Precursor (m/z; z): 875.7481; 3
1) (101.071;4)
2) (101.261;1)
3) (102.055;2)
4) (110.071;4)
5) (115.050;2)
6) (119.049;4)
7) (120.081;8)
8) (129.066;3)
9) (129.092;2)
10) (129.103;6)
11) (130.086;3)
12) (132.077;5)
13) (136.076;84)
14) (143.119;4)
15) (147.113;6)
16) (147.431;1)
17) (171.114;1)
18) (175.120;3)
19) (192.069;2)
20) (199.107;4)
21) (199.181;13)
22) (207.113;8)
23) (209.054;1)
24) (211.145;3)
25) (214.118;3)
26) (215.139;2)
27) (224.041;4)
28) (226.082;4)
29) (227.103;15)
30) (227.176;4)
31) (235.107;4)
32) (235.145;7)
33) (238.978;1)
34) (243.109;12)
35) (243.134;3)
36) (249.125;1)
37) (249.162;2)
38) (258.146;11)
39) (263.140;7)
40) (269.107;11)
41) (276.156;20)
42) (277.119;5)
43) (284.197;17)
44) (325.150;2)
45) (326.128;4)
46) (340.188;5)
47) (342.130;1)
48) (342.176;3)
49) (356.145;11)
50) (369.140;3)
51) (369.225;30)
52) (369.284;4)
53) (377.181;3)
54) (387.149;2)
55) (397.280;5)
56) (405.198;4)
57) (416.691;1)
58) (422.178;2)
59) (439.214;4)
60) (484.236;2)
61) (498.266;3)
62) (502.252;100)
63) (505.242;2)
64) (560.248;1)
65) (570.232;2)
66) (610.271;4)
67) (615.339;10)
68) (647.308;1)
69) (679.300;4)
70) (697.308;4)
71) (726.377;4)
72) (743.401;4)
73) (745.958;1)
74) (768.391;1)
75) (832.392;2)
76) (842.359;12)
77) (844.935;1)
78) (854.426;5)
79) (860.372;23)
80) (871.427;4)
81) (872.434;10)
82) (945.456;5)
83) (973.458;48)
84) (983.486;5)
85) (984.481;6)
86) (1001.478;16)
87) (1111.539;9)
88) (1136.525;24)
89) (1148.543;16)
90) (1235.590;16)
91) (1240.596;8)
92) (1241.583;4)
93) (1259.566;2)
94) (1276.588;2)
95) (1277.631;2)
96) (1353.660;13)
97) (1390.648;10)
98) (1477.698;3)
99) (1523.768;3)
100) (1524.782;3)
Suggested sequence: MHGLGNSYIYVNQFEEQLPEEK
Reliability: secure, 99%
Elemental formula: C117H173N29O38S | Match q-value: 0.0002 | Protein match: Diaminopimelate epimerase (dapF, O32114) | Protein positions: 9-30 | Species: Bacillus subtilis | Residues whose order the peaks leave open: M1-H2, G5-N6, N12-Q13
Labelled peaks:
147.113  y1
276.156  y2
405.198  y3
502.252  y4
615.339  y5
743.401  y6
872.434  y7
1001.478  y8
1148.543  y9
1390.648  y11
269.107  b2
326.128  b3
439.214  b4
610.271  b6
697.308  b7
860.372  b8
973.458  b9
1136.525  b10
1235.590  b11
1477.698  b13
129.103  y1-H2O
130.086  y1-NH3
258.146  y2-H2O
484.236  y4-H2O
854.426  y7-H2O
1259.566  y10-NH3
679.300  b7-H2O
842.359  b8-H2O
422.178  b8-NH3 2+
560.248  b10-NH3 2+
945.456  a9
143.119  int(GL-CO)
171.114  int(GL)
199.107  int(PE-CO)
211.145  int(LP)
214.118  int(VN)
227.103  int(PE)
235.145  int(YV-CO)
243.109  int(NQ)
249.125  int(FE-CO)
263.140  int(YV)
277.119  int(FE)
340.188  int(LPE)
342.176  int(VNQ)
356.145  int(PEE)
369.140  int(EEQ-H2O)
377.181  int(YVN)
387.149  int(EEQ)
505.242  int(YVNQ)
101.071  Q immonium
102.055  E immonium
110.071  H immonium
120.081  F immonium
136.076  Y immonium

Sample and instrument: The sample was sourced from Bacillus subtilis subsp. subtilis str. 168. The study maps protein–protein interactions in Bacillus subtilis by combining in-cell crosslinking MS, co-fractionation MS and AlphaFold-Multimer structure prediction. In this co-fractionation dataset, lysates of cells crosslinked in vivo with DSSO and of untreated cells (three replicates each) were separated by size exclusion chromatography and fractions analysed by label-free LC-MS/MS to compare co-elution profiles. Sample conditions: strain: 168. The proteins had been digested by trypsin. Measured on Q Exactive.